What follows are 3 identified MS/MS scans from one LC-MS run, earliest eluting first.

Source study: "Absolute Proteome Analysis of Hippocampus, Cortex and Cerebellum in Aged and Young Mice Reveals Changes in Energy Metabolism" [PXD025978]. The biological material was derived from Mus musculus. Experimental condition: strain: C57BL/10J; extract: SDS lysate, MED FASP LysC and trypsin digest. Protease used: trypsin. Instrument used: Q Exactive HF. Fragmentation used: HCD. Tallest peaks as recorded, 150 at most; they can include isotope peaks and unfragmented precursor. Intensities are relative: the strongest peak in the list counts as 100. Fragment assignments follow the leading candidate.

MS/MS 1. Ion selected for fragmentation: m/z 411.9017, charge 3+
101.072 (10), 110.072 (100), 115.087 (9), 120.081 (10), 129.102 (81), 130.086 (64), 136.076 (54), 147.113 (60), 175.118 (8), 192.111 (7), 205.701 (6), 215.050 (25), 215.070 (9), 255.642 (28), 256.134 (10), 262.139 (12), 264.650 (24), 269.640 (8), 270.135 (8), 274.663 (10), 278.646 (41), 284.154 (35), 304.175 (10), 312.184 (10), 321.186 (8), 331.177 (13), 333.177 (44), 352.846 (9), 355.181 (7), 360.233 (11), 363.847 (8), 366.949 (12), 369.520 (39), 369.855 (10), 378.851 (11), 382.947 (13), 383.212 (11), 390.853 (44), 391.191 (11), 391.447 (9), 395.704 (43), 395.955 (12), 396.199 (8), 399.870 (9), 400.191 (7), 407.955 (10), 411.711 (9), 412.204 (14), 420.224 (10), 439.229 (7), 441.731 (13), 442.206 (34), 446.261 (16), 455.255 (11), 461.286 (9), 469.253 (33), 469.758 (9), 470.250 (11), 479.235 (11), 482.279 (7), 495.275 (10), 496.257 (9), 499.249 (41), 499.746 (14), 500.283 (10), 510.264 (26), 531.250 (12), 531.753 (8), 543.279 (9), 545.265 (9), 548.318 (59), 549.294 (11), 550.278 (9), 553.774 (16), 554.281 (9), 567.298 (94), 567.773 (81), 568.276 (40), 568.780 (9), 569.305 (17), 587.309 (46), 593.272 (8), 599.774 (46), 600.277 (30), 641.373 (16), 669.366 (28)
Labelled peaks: 147.113: y1 +K | 360.233: y3 +GR | 461.286: y4 +T | 548.318: y5 +S | 274.663: y5++ | 500.283: b4 | 587.309: b5 +S | 129.102: y1-H2O | 130.086: y1-NH3 | 482.279: b4-H2O | 569.305: b5-H2O | 669.366: b6-NH3
Candidate peptides:
1. RLETSVSTGRK (99%)
PTMs: none | Elemental formula: C50H92N18O18 | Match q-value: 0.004 | Taxon: Mus musculus

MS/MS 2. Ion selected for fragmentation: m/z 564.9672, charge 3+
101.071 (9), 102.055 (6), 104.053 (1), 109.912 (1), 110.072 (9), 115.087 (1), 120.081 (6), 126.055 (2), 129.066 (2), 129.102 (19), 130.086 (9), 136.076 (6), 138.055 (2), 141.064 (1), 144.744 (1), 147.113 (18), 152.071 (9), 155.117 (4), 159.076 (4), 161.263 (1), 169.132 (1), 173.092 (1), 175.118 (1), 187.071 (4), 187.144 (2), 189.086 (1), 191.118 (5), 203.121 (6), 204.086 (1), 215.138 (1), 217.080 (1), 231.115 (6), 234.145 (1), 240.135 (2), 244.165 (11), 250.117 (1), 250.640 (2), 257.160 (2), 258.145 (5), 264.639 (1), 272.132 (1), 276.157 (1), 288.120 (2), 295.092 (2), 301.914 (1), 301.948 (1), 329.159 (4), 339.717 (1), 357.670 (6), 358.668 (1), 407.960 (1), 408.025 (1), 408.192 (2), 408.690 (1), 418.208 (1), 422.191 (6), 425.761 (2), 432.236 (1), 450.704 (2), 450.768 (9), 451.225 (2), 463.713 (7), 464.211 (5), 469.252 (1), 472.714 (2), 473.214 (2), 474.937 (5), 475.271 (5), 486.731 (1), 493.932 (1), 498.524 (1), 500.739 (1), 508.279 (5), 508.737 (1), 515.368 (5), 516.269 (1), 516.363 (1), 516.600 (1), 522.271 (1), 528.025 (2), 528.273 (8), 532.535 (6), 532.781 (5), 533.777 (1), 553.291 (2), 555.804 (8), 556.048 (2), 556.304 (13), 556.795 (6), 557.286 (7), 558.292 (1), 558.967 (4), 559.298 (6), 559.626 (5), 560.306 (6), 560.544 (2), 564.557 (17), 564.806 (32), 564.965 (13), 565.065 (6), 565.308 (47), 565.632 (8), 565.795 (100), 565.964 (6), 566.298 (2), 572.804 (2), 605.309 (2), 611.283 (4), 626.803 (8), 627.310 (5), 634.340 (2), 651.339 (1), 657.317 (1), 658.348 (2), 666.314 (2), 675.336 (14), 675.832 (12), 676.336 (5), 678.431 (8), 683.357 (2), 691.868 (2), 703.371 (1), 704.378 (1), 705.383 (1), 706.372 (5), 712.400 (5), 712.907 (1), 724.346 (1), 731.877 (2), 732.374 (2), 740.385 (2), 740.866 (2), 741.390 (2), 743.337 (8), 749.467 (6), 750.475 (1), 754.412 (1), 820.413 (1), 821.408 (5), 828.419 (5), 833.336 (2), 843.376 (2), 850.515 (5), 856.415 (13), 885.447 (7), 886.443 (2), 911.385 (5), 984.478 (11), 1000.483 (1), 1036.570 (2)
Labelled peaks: 147.113: y1 +K | 515.368: y4 +IRV | 678.431: y5 +Y | 339.717: y5++ | 749.467: y6 +A | 850.515: y7 +T | 425.761: y7++ | 1036.570: y9 +GE | 528.273: b4 | 264.639: b4++ | 657.317: b5 +E | 329.159: b5++ | 357.670: b6++ +G | 843.376: b7 +E | 422.191: b7++ | 472.714: b8++ +T | 129.102: y1-H2O | 130.086: y1-NH3 | 463.713: b8-H2O++ | 558.967: p-H2O+++ | 564.965: p+++ | 288.120: GET internal | 102.055: imm E | 110.072: imm H | 120.081: imm F | 136.076: imm Y | 464.211: b8-H2O++ 13C | 473.214: b8++ 13C | 559.298: p-H2O+++ 13C | 750.475: y6 13C
Candidate peptides:
1. FRSHEGETAYIRVK (99%)
PTMs: none | Elemental formula: C75H117N23O22 | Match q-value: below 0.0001 | Taxon: Mus musculus

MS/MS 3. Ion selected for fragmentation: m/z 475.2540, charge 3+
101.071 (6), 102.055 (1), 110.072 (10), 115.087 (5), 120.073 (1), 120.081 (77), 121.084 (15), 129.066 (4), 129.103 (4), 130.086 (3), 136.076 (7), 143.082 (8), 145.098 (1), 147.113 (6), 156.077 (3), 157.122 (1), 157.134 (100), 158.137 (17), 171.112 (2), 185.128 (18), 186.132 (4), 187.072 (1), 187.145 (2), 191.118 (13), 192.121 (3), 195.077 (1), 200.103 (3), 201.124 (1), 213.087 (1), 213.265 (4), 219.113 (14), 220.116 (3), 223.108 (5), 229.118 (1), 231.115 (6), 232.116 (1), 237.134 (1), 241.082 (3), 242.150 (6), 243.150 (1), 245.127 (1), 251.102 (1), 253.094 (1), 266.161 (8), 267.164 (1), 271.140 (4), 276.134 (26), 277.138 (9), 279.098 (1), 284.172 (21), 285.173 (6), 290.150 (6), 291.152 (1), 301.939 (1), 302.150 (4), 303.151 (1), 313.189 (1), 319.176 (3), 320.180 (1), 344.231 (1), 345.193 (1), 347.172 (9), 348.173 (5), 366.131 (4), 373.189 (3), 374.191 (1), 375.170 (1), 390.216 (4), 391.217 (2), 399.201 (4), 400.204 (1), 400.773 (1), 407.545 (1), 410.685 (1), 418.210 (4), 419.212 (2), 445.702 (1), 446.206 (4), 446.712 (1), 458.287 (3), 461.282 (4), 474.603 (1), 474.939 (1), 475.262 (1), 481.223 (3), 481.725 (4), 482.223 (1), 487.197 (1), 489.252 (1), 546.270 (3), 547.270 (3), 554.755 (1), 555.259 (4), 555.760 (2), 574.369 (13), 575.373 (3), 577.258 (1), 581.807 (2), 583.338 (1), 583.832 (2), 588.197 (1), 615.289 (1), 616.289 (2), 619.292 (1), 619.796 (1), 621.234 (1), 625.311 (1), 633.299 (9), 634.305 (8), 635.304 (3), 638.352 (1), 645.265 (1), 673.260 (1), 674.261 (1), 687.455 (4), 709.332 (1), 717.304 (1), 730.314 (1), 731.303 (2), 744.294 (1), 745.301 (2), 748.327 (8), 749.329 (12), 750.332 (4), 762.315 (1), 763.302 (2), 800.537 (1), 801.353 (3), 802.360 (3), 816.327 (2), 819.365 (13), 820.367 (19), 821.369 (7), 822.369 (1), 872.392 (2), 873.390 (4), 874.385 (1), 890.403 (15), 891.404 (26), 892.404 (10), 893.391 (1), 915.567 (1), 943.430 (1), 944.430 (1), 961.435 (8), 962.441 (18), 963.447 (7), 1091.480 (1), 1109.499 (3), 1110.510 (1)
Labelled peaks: 147.113: y1 +K | 461.282: y4 +SRA | 574.369: y5 +L | 687.455: y6 +I | 344.231: y6++ | 800.537: y7 +L | 400.773: y7++ | 915.567: y8 +D | 458.287: y8++ | 583.338: y10++ +SY | 129.103: y1-H2O | 130.086: y1-NH3 | 201.124: y2-NH3 | 241.082: b2-H2O | 102.055: a1 | 136.076: imm Y | 575.373: y5 13C
Candidate peptides:
1. EESYDLILSRAK (90%)
PTMs: none | Elemental formula: C62H102N16O22 | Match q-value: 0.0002 | Taxon: Mus musculus
Likely interfering peptide: AIGAFAAADSFDHK, 3+, precursor 474.23. Ions: 185.128: b2 | 242.150: b3 | 284.172: y2 | 313.189: b4 | 399.201: y3 | 546.270: y4 | 633.299: y5 | 748.327: y6 | 819.365: y7 | 890.403: y8 | 961.435: y9